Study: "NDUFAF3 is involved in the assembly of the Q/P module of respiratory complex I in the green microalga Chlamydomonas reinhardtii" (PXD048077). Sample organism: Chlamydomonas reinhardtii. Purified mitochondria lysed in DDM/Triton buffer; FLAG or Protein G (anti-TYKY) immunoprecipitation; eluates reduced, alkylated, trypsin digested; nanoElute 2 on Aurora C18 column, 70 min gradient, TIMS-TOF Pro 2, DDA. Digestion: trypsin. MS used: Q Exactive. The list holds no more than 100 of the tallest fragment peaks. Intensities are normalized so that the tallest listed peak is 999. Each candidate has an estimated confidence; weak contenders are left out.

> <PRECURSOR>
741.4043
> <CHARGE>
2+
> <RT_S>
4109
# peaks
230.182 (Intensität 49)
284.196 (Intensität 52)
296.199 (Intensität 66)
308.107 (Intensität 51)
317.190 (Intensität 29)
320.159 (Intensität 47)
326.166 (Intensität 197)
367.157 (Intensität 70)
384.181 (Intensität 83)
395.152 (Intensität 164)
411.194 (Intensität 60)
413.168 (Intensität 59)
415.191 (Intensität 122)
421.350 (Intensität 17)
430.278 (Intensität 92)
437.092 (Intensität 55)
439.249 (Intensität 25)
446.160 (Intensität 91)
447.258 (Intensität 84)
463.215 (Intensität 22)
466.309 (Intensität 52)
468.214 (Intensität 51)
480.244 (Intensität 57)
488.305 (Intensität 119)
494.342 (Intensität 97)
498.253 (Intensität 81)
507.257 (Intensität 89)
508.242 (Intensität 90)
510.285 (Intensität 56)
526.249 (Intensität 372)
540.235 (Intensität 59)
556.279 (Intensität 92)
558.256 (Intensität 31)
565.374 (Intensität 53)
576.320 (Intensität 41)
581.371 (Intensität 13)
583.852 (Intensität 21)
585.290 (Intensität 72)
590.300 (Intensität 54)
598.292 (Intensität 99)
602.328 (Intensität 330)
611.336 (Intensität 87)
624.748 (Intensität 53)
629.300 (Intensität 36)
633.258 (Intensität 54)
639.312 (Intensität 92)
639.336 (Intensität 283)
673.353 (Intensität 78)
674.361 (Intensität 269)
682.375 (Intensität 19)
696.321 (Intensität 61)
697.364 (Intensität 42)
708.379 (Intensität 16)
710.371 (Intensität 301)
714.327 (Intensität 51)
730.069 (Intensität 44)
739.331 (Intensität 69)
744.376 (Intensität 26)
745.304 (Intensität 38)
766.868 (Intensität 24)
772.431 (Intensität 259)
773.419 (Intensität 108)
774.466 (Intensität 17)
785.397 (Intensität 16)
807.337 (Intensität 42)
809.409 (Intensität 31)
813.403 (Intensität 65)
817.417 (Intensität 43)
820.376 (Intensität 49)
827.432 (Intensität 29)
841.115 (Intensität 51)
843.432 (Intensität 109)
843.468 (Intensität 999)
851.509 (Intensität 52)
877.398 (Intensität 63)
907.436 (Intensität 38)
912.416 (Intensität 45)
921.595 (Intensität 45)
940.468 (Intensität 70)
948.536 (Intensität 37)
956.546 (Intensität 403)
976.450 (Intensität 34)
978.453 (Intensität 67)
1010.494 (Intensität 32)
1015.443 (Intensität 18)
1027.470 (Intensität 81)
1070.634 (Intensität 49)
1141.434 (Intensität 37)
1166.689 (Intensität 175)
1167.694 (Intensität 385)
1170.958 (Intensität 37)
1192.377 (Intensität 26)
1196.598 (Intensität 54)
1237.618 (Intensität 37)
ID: EADPLLAVADGIAAR, secure, 99%
Monoisotopic mass: 1480.7886 Da
Error: +3.7 ppm
Share of listed intensity explained: 47%
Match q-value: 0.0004
Protein match: ATPase (CHLRE_14g619350v5, A0A2K3CXV0)
Organism: Chlamydomonas reinhardtii
Order not shown by the fragments: E1-D3, D10-G11, A13-R15
Assigned peaks: 284.196 int(LAV), 317.190 y3, 395.152 b4-H2O, 413.168 b4, 430.278 y4, 498.253 a5, 508.242 b5-H2O, 526.249 b5, 565.374 int(PLLAVA), 583.852 y12²⁺, 585.290 y6-NH3, 602.328 y6, 611.336 a6, 639.336 b6, 673.353 y7, 682.375 a7, 710.371 b7, 772.431 y8, 843.468 y9, 956.546 y10, 1166.689 y12